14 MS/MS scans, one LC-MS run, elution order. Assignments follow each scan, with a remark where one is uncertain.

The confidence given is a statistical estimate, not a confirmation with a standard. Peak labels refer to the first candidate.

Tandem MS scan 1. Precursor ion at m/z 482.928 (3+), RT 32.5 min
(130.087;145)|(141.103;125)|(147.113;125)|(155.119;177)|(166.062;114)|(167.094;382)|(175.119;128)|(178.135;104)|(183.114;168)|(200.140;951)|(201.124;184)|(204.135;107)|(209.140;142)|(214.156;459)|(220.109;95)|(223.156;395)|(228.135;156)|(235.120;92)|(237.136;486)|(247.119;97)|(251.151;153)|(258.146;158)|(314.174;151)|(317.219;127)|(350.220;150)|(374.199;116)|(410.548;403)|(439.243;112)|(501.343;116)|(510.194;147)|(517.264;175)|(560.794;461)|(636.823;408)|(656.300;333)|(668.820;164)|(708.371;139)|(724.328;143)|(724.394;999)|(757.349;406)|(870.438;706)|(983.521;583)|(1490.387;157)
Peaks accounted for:
mz,ion
147.113,y1 +K
656.300,y5
757.349,y6 +T
870.438,y7 +I
983.521,y8 +I
560.794,y9^2 +H
374.199,y9^3
228.135,b2 +NL
130.087,y1-17
258.146,y2-18
200.140,a2
350.220,LVH internal
510.194,H(+57.02)GEE internal
What it could be:
#1 NLVHIITH(+57.02)GEEK | 60%
#2 NLVHIITHGE(+57.02)EK | 10%
Observed mass: 1445.762 Da

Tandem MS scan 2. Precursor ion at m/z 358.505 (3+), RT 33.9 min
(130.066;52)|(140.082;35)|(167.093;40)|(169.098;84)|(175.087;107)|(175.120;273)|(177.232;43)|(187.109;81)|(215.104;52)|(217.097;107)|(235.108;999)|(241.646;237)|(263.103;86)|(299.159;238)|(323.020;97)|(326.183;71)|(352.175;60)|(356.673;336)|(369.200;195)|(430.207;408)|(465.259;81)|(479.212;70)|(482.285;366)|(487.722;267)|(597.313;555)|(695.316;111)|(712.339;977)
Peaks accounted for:
mz,ion
175.120,y1 +R
369.200,y2 +H(+57.02)
482.285,y3 +I
241.646,y3^2
597.313,y4 +D
299.159,y4^2
712.339,y5 +D
356.673,y5^2
430.207,y6^2 +F
487.722,y7^2 +D
215.104,b2 +VD
352.175,y2-17
465.259,y3-17
695.316,y5-17
479.212,y7-17^2
187.109,a2
235.108,DF-28 internal
263.103,DF internal
What it could be:
#1 VDFDDIH(+57.02)R | 90%
Observed mass: 1072.493 Da
Stretches of unproven order: none

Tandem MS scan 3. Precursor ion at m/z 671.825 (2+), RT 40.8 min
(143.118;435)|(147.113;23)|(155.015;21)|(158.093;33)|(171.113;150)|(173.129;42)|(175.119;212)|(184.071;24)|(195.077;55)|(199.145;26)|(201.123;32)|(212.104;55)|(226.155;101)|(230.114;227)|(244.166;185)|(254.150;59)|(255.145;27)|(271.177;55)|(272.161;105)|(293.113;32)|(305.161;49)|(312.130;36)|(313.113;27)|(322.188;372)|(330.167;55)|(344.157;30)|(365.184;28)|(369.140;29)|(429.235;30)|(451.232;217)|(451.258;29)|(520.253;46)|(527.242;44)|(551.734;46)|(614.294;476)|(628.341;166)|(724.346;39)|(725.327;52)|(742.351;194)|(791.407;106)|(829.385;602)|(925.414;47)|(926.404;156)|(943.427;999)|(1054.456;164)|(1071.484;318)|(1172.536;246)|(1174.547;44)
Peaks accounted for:
mz,ion
175.119,y1 +R
322.188,y2 +F
451.232,y3 +E
614.294,y4 +Y
742.351,y5 +Q
829.385,y6 +S
943.427,y7 +N
1071.484,y8 +Q
1172.536,y9 +T
171.113,b2 +GL
272.161,b3 +T
158.093,y1-17
305.161,y2-17
724.346,y5-18
725.327,y5-17
925.414,y7-18
926.404,y7-17
1054.456,y8-17
527.242,y8-18^2
254.150,b3-18
143.118,a2
244.166,a3
212.104,TQ-18 internal
230.114,TQ internal
293.113,YE internal
344.157,TQN internal
What it could be:
#1 GLTQNSQYEFR | 99%
Observed mass: 1341.635 Da
Stretches of unproven order: G1-L2

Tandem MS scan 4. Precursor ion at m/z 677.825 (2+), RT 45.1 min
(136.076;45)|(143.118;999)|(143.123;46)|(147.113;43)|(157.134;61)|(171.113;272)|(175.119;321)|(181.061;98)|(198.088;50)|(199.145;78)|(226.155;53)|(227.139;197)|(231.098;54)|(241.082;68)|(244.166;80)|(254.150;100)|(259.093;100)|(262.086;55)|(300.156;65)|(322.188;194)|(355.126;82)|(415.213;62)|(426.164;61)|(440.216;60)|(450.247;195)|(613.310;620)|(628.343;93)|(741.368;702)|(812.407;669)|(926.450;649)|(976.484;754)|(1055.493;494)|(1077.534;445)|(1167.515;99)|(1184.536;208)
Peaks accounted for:
mz,ion
175.119,y1 +R
322.188,y2 +F
450.247,y3 +Q
613.310,y4 +Y
741.368,y5 +Q
812.407,y6 +A
926.450,y7 +N
1055.493,y8 +E
1184.536,y9 +E
171.113,b2 +GL
300.156,b3 +E
1167.515,y9-17
143.118,a2
231.098,EE-28 internal
241.082,EE-18 internal
259.093,EE internal
136.076,imm(Y)
What it could be:
#1 GLEENAQYQFR | 99%
Observed mass: 1353.635 Da
Stretches of unproven order: G1-L2

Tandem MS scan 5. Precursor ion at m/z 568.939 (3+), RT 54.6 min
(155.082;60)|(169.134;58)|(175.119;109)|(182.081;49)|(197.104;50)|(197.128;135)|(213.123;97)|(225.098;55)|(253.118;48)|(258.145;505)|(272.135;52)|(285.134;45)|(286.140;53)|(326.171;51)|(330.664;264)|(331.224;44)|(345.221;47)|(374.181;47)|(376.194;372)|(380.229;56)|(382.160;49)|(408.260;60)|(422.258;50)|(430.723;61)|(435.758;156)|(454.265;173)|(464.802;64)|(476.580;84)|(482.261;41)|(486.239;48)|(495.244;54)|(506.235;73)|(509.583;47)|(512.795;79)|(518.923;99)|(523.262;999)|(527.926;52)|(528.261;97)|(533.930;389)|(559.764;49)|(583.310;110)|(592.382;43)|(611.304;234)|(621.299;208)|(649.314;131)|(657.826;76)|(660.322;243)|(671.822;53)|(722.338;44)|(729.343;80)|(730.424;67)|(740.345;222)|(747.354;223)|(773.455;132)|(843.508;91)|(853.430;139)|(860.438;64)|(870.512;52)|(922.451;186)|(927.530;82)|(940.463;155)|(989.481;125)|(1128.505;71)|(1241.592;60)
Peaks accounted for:
mz,ion
175.119,y1 +R
1128.505,b10
1241.592,b11 +I
559.764,y10-17^2
What it could be:
#1 (+57.02)-QPEASISQTEIDSSR | 15%
#2 PGPKGNSGGDGPAGPPGER selected as M+1 | 10%
Observed mass: 1703.795 Da

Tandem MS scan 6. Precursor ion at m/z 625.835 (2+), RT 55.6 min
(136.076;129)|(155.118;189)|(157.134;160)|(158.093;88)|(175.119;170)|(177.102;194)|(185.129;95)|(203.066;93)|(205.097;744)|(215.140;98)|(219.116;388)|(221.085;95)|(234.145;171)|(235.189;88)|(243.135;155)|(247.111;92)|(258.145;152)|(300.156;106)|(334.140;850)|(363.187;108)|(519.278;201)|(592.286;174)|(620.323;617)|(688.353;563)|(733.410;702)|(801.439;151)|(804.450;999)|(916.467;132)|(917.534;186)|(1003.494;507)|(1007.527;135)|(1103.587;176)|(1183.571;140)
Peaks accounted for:
mz,ion
234.145,y2 +SK
363.187,y3 +E
519.278,y4 +K(+27.99)
620.323,y5 +T
733.410,y6 +L
804.450,y7 +A
917.534,y8 +L
1103.587,y10 +GE
205.097,b2 +FG
334.140,b3 +E
177.102,a2
157.134,LA-28 internal
185.129,LA internal
215.140,LT internal
243.135,EL internal
258.145,TK(+27.99) internal
300.156,GEL internal
What it could be:
#1 FGELALTK(+27.99)ESK | 90%
Observed mass: 1249.655 Da
Stretches of unproven order: S10-K11

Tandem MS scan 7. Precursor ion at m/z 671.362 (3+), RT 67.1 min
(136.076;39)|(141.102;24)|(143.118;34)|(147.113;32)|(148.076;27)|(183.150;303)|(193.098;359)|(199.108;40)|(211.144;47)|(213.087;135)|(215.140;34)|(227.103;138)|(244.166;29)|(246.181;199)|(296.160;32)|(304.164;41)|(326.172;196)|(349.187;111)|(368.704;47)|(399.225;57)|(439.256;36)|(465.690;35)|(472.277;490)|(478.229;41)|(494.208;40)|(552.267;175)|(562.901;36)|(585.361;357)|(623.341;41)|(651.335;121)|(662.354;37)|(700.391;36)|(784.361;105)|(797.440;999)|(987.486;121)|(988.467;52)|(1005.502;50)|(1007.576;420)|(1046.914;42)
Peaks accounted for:
mz,ion
147.113,y1 +K
246.181,y2 +V
472.277,y4 +PE
585.361,y5 +L
700.391,y6 +D
797.440,y7 +P
399.225,y7^2
1007.576,y9 +PI
349.187,b2 +(+57.02)-YK
478.229,b3 +E
662.354,b5 +AI
1005.502,b9
987.486,b9-18
988.467,b9-17
193.098,a1
183.150,PI-28 internal
199.108,TP internal
211.144,PI internal
213.087,PD internal
227.103,PE internal
326.172,IPD internal
439.256,IPDL internal
552.267,PDLPE internal
651.335,PDLPEV internal
136.076,imm(Y)
What it could be:
#1 (+57.02)-YKEAIGQGTPIPDLPEVK | 50%
#2 YK(+57.02)EAIGQGTPIPDLPEVK | 15%
Observed mass: 2011.064 Da

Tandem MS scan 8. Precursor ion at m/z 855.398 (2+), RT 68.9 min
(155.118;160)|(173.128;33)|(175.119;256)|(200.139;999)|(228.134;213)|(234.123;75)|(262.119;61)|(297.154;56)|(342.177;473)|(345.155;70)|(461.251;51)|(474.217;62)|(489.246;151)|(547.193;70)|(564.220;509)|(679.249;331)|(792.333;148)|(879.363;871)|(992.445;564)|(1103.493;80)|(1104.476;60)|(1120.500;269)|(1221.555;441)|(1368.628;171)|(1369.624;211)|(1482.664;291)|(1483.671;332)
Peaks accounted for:
mz,ion
175.119,y1 +R
564.220,y4 +NC(+57.02)D
679.249,y5 +D
792.333,y6 +I
879.363,y7 +S
992.445,y8 +L
1120.500,y9 +Q
1221.555,y10 +T
1368.628,y11 +F
1482.664,y12 +N
228.134,b2 +(+57.02)-GI
342.177,b3 +N
489.246,b4 +F
547.193,y4-17
200.139,a2
461.251,a4
234.123,NF-28 internal
262.119,NF internal
1369.624,y11 M+1
1483.671,y12 M+1
What it could be:
#1 (+57.02)-GINFTQLSIDNC(+57.02)DR | 70%
Observed mass: 1708.781 Da

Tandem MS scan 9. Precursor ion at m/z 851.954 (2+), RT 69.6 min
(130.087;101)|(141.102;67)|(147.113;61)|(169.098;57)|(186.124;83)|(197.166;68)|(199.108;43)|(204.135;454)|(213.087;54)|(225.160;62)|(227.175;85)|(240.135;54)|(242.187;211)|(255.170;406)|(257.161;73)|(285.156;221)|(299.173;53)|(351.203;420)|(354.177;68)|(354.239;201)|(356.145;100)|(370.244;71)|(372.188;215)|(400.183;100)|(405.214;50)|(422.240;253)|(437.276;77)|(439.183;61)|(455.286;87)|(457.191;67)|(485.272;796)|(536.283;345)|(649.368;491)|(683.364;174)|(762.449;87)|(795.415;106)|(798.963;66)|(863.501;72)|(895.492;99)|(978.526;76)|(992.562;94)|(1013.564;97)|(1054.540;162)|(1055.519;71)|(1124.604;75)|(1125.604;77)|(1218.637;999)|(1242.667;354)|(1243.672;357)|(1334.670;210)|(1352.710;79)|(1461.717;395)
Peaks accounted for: none made
What it could be: unknown
Observed mass: 1701.893 Da

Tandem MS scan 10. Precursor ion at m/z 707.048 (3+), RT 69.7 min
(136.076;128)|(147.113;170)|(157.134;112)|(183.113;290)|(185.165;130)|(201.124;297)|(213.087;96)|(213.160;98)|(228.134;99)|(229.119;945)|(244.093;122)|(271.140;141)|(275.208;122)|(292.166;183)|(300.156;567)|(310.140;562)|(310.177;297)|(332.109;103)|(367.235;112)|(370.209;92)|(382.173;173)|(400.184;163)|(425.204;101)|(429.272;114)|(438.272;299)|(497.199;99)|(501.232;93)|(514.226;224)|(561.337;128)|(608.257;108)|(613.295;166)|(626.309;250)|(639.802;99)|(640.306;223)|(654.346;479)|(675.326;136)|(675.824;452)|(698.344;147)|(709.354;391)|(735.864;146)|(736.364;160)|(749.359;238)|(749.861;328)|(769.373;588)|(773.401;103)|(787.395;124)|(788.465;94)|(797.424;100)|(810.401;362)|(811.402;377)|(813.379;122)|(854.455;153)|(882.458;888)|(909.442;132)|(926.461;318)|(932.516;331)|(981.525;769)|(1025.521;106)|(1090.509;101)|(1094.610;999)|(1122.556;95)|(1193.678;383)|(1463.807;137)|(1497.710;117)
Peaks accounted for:
mz,ion
147.113,y1 +K
275.208,y2 +K
438.272,y3 +Y
654.346,y5 +TD
769.373,y6 +D
882.458,y7 +L
981.525,y8 +V
1094.610,y9 +L
1193.678,y10 +V
1463.807,y12 +NK(+27.99)
229.119,b2 +ID
300.156,b3 +A
926.461,b8
1025.521,b9 +V
201.124,a2
185.165,VL-28 internal
213.160,VL internal
228.134,LN internal
244.093,NE internal
271.140,NK(+27.99) internal
292.166,YK internal
332.109,DTD internal
370.209,NK(+27.99)V internal
382.173,ENK(+27.99)-18 internal
400.184,ENK(+27.99) internal
514.226,NENK(+27.99) internal
136.076,imm(Y)
What it could be:
#1 IDALNENK(+27.99)VLVLDTDYKK | 90%
Observed mass: 2118.122 Da
Stretches of unproven order: I1-D2, L4-E6, N7-K8, T14-D15

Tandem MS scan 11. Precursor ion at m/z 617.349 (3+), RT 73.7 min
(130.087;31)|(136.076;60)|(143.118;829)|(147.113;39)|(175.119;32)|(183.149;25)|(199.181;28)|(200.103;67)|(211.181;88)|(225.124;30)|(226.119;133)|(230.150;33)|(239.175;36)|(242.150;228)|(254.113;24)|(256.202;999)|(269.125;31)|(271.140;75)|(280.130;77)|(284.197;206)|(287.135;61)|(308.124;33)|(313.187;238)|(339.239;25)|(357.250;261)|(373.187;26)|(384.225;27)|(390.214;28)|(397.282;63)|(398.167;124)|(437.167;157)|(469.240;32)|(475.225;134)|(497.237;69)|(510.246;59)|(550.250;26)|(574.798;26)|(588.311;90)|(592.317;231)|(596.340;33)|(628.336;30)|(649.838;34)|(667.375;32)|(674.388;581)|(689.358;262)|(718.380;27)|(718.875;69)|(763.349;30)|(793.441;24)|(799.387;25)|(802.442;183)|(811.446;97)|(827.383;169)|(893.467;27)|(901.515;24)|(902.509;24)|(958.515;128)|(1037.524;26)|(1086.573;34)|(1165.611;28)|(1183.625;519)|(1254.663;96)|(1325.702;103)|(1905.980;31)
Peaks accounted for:
mz,ion
147.113,y1 +K
357.250,y3 +PL
674.388,y6 +PGY
811.446,y7 +H
958.515,y8 +F
1086.573,y9 +Q
1183.625,y10 +P
592.317,y10^2
1254.663,y11 +A
1325.702,y12 +A
284.197,b2 +(+57.02)-LL
397.282,b3 +L
130.087,y1-17
339.239,y3-18
718.875,y13-17^2
143.118,a1
256.202,a2
200.103,QA internal
226.119,PQ internal
242.150,LQ internal
271.140,QAA internal
313.187,LQA internal
373.187,PQF internal
384.225,LQAA internal
510.246,PQFH internal
136.076,imm(Y)
What it could be:
#1 (+57.02)-LLLQAAPQFHPGYPLK | 70%
Observed mass: 1849.025 Da

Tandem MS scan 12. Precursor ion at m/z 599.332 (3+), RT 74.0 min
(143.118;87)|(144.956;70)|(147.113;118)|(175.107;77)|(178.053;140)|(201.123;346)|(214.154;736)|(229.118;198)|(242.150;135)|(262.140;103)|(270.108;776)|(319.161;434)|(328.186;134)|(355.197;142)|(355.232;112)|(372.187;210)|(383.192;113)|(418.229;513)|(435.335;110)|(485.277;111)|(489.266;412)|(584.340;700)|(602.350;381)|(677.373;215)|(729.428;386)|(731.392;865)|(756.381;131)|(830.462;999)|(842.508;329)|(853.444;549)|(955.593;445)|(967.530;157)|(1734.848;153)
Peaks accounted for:
mz,ion
147.113,y1 +K
262.140,y2 +D
319.161,y3 +G
418.229,y4 +V
489.266,y5 +A
602.350,y6 +I
731.392,y7 +E
830.462,y8 +V
372.187,b3 +(+57.02)-AKD
584.340,b5 +IV
853.444,b8 +PGD
201.123,DI-28 internal
229.118,DI internal
270.108,PGD internal
328.186,DIV internal
383.192,PGDI internal
What it could be:
#1 (+57.02)-AKDIVPGDIVEIAVGDK | 55%
#2 AK(+57.02)DIVPGDIVEIAVGDK | 10%
#3 AKD(+57.02)IVPGDIVEIAVGDK | 5%
Observed mass: 1794.974 Da

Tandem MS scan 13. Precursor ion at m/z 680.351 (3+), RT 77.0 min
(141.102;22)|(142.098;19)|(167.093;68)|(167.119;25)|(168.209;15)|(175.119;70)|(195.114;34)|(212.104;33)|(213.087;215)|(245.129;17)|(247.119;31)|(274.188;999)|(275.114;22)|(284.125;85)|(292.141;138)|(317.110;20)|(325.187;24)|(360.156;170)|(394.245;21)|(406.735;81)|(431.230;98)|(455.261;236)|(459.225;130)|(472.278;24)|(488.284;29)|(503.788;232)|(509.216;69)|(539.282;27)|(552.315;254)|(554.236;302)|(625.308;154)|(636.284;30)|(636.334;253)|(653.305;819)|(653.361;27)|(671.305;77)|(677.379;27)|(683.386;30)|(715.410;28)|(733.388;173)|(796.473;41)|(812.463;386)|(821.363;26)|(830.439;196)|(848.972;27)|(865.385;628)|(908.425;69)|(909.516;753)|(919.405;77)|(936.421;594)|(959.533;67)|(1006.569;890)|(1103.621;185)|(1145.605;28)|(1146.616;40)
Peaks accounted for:
mz,ion
175.119,y1 +R
274.188,y2 +V
195.114,y3^2 +D
488.284,y4 +V
715.410,y6 +NI
812.463,y7 +P
406.735,y7^2
909.516,y8 +P
455.261,y8^2
1006.569,y9 +P
503.788,y9^2
1103.621,y10 +P
552.315,y10^2
292.141,b2 +H(+57.02)P
554.236,b4 +FD
653.305,b5 +V
865.385,b7 +PD
936.421,b8 +A
167.093,a1
625.308,a5
908.425,a8
212.104,PN internal
213.087,PD internal
245.129,PF internal
284.125,PDA internal
325.187,PNI internal
360.156,PFD internal
459.225,PFDV internal
539.282,PNIVD internal
636.334,PPNIVD internal
671.305,PFDVPD internal
What it could be:
#1 H(+57.02)PFDVPDAPPPPNIVDVR | 40%
#2 (+57.02)-HPFDVPDAPPPPNIVDVR | 30%
Observed mass: 2038.031 Da

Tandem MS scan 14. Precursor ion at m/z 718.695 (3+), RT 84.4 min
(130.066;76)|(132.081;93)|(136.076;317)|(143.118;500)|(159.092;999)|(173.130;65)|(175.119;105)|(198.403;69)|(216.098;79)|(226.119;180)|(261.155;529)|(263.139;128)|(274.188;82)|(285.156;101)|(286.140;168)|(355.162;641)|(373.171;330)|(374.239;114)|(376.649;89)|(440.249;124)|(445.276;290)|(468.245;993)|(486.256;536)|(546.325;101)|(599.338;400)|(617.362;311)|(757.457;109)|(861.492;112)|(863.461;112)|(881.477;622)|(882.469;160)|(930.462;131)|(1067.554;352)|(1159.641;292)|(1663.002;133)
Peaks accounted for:
mz,ion
261.155,y2 +NK
374.239,y3 +I
445.276,y4 +A
546.325,y5 +T
617.362,y6 +A
881.477,y8 +YT
1067.554,y9 +W
286.140,b2 +(+57.02)-ID
373.171,b3 +S
486.256,b4 +I
599.338,b5 +I
863.461,y8-18
355.162,b3-18
468.245,b4-18
143.118,a1
216.098,SQ internal
136.076,imm(Y)
159.092,imm(W)
What it could be:
#1 (+57.02)-IDSIISQDSAWYTATAINK | 75%
Observed mass: 2153.063 Da

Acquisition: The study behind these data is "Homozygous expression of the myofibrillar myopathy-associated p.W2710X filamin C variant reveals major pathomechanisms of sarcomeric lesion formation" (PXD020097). Source organism: Mus musculus. The study examines homozygous knock-in mice carrying the myofibrillar myopathy-associated filamin C p.W2711X truncation to uncover mechanisms of sarcomeric lesion formation. Type I and type II fibers were laser-microdissected from soleus muscle of homozygous and wild-type mice and compared by label-free spectral-counting proteomics. Conditions of this sample: material: soleus muscle fiber sarcoplasm, laser-microdissected; extract: tryptic digest. Digestion of the proteins employed trypsin. The instrument was Q Exactive.